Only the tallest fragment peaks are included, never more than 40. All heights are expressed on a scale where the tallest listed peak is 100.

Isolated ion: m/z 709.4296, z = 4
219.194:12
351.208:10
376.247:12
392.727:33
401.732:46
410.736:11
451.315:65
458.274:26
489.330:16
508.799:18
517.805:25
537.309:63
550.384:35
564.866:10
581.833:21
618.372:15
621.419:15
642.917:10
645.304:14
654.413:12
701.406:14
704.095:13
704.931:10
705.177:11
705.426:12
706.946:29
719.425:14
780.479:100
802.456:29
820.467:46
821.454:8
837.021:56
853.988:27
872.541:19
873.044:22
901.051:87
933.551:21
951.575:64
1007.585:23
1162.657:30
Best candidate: [iTRAQ8plex]-AIETTLTGALFQRPPLISAVK[iTRAQ8plex], 0.99
Modified residues: an iTRAQ 8-plex tag on the N-terminus and an iTRAQ 8-plex tag on K21
Elemental formula: C116[13C]14H220N32[15N]2O35
Precursor error: +0.1 ppm
Share of listed intensity explained: 72%
Bond coverage: 17 of 20
Species: Phaeodactylum tricornutum
Residues whose order the peaks leave open: P14-L16, I17-S18
Annotation: y11++ 780.479, y14++ 901.051, y1+ 451.315, y15++ 951.575, y12++ 837.021, b5+ 820.467, y2+ 550.384, b9+ 1162.657, b5-H2O+ 802.456, y10++ 706.946, b13++ 853.988, b16++ 1007.585, y13++ iso1 873.044, b6+ 933.551, y13++ 872.541, b2+ 489.330, y3+ 621.419, b3+ 618.372, b4+ 719.425, b4-H2O+ 701.406, b1+ 376.247, precursor-NH3++++ iso1 705.426, precursor-NH3++++ 705.177, precursor-H2O++++ 704.931, y9++ 642.917, y8++ 564.866

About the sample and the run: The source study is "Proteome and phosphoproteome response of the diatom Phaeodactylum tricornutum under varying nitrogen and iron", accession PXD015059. The sample originates from Phaeodactylum tricornutum. Sample conditions: material: cells. Digestion enzyme: trypsin. For these measurements the instrument was LTQ Orbitrap Velos.